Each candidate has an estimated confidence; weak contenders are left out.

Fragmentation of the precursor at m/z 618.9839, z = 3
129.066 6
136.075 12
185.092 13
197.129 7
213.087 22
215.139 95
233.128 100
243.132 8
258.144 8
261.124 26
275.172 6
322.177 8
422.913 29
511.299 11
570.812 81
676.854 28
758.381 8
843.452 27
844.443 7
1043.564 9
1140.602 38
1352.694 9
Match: ELPYPDPSLGQFHVQK, 99%
Modifications: none; Chemical formula: C86H127N21O25; Theoretical neutral mass: 1853.9312 Da; Precursor error: -0.7 ppm; Intensity explained: 91%; Bond coverage: 8 of 15; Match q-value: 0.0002; Observed mass: 1853.930 Da; Order not shown by the fragments: E1-L2, P5-D6, S8-L9, G10-F12, H13-V14, Q15-K16
Peak labels: 275.172 -> y2 | 511.299 -> y4 | 843.452 -> y7 | 1043.564 -> y9 | 1140.602 -> y10 | 570.812 -> y10(2+) | 1352.694 -> y12 | 676.854 -> y12(2+) | 758.381 -> y13(2+) | 243.132 -> b2 | 258.144 -> y2-NH3 | 322.177 -> b3-H2O | 215.139 -> a2 | 185.092 -> internal PS | 213.087 -> internal PD | 233.128 -> internal PY-CO | 261.124 -> internal PY | 136.075 -> immonium Y

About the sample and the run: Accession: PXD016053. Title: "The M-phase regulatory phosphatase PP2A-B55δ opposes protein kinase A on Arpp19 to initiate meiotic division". Derived from Xenopus laevis. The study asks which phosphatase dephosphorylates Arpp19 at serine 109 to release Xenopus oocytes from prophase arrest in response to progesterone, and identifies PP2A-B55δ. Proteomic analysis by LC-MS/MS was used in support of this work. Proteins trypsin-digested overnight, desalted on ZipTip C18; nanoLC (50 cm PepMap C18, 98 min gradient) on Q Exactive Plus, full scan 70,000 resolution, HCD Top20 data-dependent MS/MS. For digestion, trypsin was used. Data were collected on Q Exactive Plus.